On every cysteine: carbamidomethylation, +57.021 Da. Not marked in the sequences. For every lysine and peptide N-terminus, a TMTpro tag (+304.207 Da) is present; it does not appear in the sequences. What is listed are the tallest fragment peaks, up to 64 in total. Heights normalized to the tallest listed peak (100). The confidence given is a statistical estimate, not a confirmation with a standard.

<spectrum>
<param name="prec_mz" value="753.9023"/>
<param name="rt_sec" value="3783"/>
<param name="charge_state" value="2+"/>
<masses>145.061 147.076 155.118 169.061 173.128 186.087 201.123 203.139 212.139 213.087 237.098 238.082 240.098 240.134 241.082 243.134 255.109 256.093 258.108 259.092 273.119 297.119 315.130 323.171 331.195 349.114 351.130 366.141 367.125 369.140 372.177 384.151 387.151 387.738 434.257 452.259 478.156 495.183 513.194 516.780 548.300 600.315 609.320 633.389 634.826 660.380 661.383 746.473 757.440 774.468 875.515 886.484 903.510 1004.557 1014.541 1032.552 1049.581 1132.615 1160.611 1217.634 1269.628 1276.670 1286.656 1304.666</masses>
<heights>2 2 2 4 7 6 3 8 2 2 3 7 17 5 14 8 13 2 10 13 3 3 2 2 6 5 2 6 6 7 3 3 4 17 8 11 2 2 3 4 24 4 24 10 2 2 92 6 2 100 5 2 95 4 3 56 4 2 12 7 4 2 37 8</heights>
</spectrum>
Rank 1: ENLLEEQGSIA
How sure: 0.99
Other contenders: n/a
Mods: only the fixed ones | Chemical formula: C58[13C]7H108N14[15N]2O24 | Calculated monoisotopic mass: 1505.7898 Da | Error: +0.2 ppm | Backbone bonds with an ion: 9 of 10 | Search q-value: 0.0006 | Taxon: Mus musculus | Precursor neutral mass: 1505.790 Da | Termini: one end was not made by the enzyme | Residues whose order the peaks leave open: I10-A11
Peak annotations: 145.061 -> int(GS) | 173.128 -> int(SI-CO) | 186.087 -> int(QG) | 201.123 -> int(SI) | 203.139 -> y2 | 240.098 -> int(EQ-H2O) | 241.082 -> int(EE-H2O) | 243.134 -> int(LE) | 255.109 -> int(QGS-H2O) | 258.108 -> int(EQ) | 259.092 -> int(EE) | 273.119 -> int(QGS) | 297.119 -> int(EQG-H2O) | 315.130 -> int(EQG) | 369.140 -> int(EEQ-H2O) | 372.177 -> int(LEE) | 387.151 -> int(EEQ) | 434.257 -> b1 | 548.300 -> b2 | 633.389 -> a3 | 661.383 -> b3 | 746.473 -> a4 | 757.440 -> b4-NH3 | 774.468 -> b4 | 875.515 -> a5 | 886.484 -> b5-NH3 | 903.510 -> b5 | 1004.557 -> a6 | 1014.541 -> b6-H2O | 1032.552 -> b6 | 1132.615 -> a7 | 1160.611 -> b7 | 1217.634 -> b8 | 1276.670 -> a9 | 1286.656 -> b9-H2O | 1304.666 -> b9

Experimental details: The biological material was derived from Mus musculus. Sample conditions: extract: streptavidin-enriched biotinylated proteins; fraction: fraction 1. The digesting enzyme was trypsin. Ion dissociation was performed by HCD.